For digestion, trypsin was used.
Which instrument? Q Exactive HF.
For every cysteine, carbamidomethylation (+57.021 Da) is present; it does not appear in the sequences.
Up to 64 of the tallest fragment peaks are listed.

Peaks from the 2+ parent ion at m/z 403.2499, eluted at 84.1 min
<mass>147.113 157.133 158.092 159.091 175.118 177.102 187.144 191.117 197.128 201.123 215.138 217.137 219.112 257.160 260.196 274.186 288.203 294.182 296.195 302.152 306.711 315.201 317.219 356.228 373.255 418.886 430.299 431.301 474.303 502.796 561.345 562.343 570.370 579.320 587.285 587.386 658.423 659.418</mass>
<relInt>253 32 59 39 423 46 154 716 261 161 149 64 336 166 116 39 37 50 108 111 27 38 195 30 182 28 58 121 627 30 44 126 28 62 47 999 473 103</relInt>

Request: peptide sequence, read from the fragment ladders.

Precursor neutral mass is 804.485 Da (m/z 403.2499, charge state 2+).

The y-ion series, read from the C-terminus, with a start of 19.018 (water plus a proton):
y1 175.118: +156.100 = R
y2 274.186: +99.068 = V
y3 373.255: +99.069 = V
y4 474.303: +101.048 = T
y5 587.386: +113.083 = L/I
y6 658.423: +71.037 = A
Taking the last y ion from MH+ leaves 147.07 = F

The matched sequence, FALTVVR, has a theoretical mass of 804.486 Da. The masses do not tell L from I, so that choice is not read from the ladders.

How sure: secure
Ions assigned:
158.092,y1-NH3
175.118,y1
187.144,int(LT-CO)
191.117,a2
197.128,int(LT-H2O)
201.123,int(TV)
215.138,int(LT)
219.112,b2
257.160,y2-NH3
274.186,y2
356.228,y3-NH3
373.255,y3
474.303,y4
587.386,y5
658.423,y6